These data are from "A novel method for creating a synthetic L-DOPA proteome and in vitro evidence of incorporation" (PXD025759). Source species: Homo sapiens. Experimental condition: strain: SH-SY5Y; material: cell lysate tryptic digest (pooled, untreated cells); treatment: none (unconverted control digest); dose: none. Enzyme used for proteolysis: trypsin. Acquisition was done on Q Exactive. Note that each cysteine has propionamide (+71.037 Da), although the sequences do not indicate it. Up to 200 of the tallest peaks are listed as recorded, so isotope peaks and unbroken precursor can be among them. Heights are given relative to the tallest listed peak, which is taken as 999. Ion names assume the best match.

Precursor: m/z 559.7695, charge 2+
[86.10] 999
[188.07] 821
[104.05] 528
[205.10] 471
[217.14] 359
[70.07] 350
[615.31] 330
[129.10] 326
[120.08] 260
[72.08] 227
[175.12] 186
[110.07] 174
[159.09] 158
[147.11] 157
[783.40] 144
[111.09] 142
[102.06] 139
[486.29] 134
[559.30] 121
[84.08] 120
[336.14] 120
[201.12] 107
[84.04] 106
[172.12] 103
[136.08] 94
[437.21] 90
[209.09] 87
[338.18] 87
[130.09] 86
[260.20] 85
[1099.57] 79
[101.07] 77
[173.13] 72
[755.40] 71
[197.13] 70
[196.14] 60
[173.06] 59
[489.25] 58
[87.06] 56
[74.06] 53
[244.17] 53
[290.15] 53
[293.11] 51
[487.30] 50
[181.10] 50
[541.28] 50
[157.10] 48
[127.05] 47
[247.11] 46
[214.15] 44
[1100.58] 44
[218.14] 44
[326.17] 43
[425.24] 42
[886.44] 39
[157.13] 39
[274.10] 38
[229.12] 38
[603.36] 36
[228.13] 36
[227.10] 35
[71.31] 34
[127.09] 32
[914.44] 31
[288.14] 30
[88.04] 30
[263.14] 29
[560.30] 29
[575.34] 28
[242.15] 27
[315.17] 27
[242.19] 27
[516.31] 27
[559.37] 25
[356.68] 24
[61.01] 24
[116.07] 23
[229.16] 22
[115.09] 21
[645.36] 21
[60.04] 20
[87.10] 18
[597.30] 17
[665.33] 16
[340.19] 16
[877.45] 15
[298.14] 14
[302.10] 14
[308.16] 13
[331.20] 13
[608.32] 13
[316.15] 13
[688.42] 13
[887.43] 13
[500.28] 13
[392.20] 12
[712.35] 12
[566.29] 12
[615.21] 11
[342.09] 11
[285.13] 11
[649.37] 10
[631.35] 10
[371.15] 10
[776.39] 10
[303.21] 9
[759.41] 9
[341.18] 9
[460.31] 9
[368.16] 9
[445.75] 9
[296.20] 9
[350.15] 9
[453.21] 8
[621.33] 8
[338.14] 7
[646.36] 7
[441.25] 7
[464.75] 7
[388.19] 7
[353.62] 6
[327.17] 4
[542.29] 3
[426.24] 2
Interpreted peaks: 205.10 = y1 | 336.14 = y2 | 500.28 = b4 | 615.31 = b5 | 308.16 = b5 2+ | 712.35 = b6 | 356.68 = b6 2+ | 783.40 = b7 | 392.20 = b7 2+ | 914.44 = b8 | 597.30 = b5-H2O | 74.06 = a1 | 755.40 = a7 | 886.44 = a8 | 70.07 = Imm-P | 84.04 = Imm-E-H2O | 86.10 = Imm-L/I | 88.04 = Imm-D | 102.06 = Imm-E | 104.05 = Imm-M | 159.09 = Imm-W | 87.10 = Imm-L/I isotope
Sequence: TRLEDPAMW (firm)
Mods: none | Chemical formula: C49H75N13O15S | Precursor mass error: +1.6 ppm | Share of listed intensity explained: 38% | Cleavages seen: 5 of 8 | Taxon: Homo sapiens | Observed mass: 1117.524 Da | Order not shown by the fragments: T1-E4